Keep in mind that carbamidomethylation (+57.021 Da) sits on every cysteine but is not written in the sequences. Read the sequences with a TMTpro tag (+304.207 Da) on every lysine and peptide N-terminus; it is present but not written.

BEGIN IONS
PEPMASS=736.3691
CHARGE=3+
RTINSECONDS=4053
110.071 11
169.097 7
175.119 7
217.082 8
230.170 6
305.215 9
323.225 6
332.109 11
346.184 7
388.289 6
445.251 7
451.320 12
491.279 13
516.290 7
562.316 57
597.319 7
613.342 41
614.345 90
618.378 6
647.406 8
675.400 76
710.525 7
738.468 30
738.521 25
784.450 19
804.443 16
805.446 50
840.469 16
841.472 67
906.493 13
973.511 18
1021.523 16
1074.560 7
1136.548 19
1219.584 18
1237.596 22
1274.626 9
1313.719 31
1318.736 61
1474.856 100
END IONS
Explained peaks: 175.12 y1 | 346.18 y3 | 445.25 y4 | 516.29 y5 | 613.34 y6 | 840.47 y9 | 491.28 b2 | 562.32 b3 | 675.40 b4 | 804.44 b5 | 647.41 a4 | 332.11 int. TDD | 305.22 cleaved tag
Proposed peptide: GEAIETDDTMGGIPAVNGR
Confidence: 99%
Competing matches: none found
PTMs: only the fixed ones; Mass error: -0.3 ppm; Matched intensity: 29%; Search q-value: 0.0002; Neutral mass: 2206.085 Da; Order not shown by the fragments: G1-E2, T6-M10, G11-I13, N17-G18

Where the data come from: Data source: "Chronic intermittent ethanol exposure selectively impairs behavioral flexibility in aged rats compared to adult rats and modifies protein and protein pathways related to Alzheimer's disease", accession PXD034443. Sample origin: Rattus norvegicus. Sample conditions: material: hippocampus; time: young adult (8 weeks old at start); tmt mix: ethanol gavage and water gavage rats; fraction: 10. Peptides were generated by digestion with trypsin. Instrument of acquisition: Q Exactive HF.